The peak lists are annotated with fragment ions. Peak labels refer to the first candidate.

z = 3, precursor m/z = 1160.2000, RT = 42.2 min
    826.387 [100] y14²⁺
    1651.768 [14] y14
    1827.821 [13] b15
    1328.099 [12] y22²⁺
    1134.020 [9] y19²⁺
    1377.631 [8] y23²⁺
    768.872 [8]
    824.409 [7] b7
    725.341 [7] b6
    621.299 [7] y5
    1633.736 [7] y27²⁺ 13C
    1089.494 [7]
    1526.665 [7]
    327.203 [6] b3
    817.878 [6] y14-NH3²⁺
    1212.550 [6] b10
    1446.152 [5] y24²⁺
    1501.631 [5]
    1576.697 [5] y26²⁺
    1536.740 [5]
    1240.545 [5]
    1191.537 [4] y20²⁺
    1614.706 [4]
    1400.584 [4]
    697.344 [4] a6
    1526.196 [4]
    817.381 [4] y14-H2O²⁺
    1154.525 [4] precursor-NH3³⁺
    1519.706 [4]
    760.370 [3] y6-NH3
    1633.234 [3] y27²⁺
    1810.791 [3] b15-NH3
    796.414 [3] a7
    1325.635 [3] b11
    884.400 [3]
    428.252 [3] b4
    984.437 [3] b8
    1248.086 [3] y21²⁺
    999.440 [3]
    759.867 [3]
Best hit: NVLTC[+57.0215]HVC[+57.0215]LDIC[+57.0215]NIDPSC[+57.0215]SLGSWRPSFRD
Probability correct: 90%
PTMs: carbamidomethylation on C5, carbamidomethylation on C8, carbamidomethylation on C12 and carbamidomethylation on C18
Monoisotopic mass: 3477.5686 Da
Explained intensity: 81%
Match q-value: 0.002
Residues the ladder does not order: N1-V2, C12-D15, P16-R24, P25-D29

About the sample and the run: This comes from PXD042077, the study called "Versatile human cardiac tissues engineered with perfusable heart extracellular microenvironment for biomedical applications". Origin (species): Sus scrofa domesticus. Recorded for this sample: material: decellularized heart extracellular matrix hydrogel. For digestion, trypsin was used. The measurements used Q Exactive HF as the mass spectrometer and HCD for fragmentation.